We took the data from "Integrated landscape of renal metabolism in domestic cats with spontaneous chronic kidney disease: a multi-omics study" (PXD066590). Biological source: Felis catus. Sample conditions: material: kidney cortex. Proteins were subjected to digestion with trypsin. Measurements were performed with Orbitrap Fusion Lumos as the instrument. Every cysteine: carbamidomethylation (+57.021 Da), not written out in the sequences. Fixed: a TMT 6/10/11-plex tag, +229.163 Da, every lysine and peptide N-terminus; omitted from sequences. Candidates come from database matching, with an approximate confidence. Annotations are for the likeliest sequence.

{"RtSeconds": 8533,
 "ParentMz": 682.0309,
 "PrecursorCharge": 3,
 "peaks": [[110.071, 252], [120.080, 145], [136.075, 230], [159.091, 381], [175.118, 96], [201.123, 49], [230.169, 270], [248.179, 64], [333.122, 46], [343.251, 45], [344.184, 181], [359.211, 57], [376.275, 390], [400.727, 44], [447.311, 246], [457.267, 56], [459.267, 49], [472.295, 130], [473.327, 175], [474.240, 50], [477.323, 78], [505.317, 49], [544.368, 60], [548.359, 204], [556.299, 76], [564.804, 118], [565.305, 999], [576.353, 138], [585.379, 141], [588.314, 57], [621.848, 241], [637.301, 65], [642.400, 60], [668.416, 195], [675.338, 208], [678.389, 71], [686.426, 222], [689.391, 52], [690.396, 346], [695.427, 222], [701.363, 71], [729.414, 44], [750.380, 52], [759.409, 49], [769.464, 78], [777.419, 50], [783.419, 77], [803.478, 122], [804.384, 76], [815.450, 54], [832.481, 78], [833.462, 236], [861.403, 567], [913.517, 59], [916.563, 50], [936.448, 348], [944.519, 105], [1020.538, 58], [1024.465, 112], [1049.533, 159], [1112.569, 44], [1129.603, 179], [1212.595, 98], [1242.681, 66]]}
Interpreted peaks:
376.275  y1
477.323  y2
548.359  y3
695.427  y4
832.481  y5
474.240  b2
637.301  b3
750.380  b4
936.448  b6
1049.533  b7
1212.595  b8
675.338  b9(2+)
777.419  y11-17(2+)
110.071  H immonium
120.080  F immonium
136.075  Y immonium
230.169  intact tag
Candidates, best first:
  DEYLADLYHFATK - 99%
Chemical formula: C90[13C]8H144N18[15N]2O27; Monoisotopic mass: 2043.0719 Da; Explained intensity: 31%; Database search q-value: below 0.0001; Organism: Felis catus; Measured neutral mass: 2043.071 Da; Order not fixed by the main ion series: D1-E2, A5-D6